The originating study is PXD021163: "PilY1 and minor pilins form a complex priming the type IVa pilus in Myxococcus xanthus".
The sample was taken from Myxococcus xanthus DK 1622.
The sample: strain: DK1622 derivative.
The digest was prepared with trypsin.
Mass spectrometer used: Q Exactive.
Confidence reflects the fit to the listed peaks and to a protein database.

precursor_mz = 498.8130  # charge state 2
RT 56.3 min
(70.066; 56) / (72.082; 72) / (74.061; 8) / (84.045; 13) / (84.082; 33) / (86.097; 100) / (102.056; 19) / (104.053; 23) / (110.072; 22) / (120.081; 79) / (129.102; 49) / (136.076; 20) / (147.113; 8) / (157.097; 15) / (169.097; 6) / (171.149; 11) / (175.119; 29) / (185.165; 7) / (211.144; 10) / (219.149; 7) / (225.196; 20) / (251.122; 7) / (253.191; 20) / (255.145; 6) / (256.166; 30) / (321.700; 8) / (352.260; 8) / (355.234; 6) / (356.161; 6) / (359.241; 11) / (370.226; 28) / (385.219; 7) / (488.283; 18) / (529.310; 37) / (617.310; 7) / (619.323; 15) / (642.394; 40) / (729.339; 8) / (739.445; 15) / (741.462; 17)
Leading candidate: GVVVLGISPR - 0.99
Chemical formula: C45H81N13O12
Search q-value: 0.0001
Protein's organism: Myxococcus xanthus
Measured neutral mass: 995.611 Da
Annotation:
m/z 175.119: y1 +R
m/z 529.310: y5
m/z 642.394: y6 +L
m/z 321.700: y6^2
m/z 741.462: y7 +V
m/z 157.097: b2 +GV
m/z 256.166: b3 +V
m/z 355.234: b4 +V
m/z 255.145: y2-NH3
m/z 129.102: a2
m/z 70.066: imm(P)
m/z 72.082: imm(V)
m/z 86.097: imm(L/I)